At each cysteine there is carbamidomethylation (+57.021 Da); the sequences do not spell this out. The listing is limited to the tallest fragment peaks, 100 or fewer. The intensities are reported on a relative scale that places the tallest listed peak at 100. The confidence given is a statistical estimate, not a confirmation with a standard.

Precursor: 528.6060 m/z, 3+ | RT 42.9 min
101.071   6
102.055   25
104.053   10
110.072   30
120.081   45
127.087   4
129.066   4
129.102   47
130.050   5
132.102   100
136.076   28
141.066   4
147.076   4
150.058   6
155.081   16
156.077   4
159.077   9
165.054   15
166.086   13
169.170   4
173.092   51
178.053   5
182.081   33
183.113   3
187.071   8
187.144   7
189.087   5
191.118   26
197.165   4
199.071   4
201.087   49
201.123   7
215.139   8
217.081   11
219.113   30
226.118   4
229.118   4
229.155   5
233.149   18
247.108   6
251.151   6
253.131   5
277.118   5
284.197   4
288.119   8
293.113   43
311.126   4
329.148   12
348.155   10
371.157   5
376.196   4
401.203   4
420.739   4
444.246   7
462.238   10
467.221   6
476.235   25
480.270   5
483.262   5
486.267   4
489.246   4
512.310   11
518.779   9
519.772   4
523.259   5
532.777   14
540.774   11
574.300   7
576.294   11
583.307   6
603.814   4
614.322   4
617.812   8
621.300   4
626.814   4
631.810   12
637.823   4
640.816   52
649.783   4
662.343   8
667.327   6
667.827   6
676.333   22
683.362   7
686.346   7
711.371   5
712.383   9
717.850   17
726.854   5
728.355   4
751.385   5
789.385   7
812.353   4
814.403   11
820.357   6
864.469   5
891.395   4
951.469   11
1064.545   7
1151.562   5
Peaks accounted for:
101.071: imm. Q
102.055: imm. E
110.072: imm. H
132.102: y1
159.077: int. DA-CO
173.092: a2
187.071: int. DA
189.087: int. ES-CO
199.071: int. ES-H2O
201.087: b2
215.139: y2-H2O
217.081: int. ES
233.149: y2
251.151: int. HI
288.119: b3
401.203: y4-H2O
467.221: int. HITD
476.235: b9(2+)
532.777: b10(2+)
574.300: b11-H2O(2+)
583.307: b11(2+)
631.810: b12-H2O(2+)
640.816: b12(2+)
667.327: b13-H2O(2+)
667.827: b13-H2O(2+) isotope
676.333: b13(2+)
683.362: y13-H2O(2+)
686.346: b7
717.850: b14-H2O(2+)
726.854: b14(2+)
814.403: b8
951.469: b9
1064.545: b10
Sequence: AESGNKVQHITDATL
Assignment confidence: very high
Molecular formula: C66H110N20O25
Calculated mass: 1582.7951 Da
Precursor mass error: +0.7 ppm
Intensity explained: 48%
Cleavages seen: 10 of 14
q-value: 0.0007
Protein match: Acylglycerol kinase, mitochondrial (AGK, Q53H12)
Organism: Homo sapiens
Neutral mass: 1582.796 Da
Order not fixed by the main ion series: A1-E2, G4-V7

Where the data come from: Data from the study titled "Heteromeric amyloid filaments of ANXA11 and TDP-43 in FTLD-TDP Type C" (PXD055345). This one is from Homo sapiens. Sample conditions: material: prefrontal cortex, sarkosyl-insoluble filament extract; clinical group: FTLD-TDP type C; extract: sarkosyl-insoluble, chymotrypsin digest; fraction: 1. Enzyme: chymotrypsin. Mass spectrometer: Q Exactive Plus. Fragmentation method: HCD.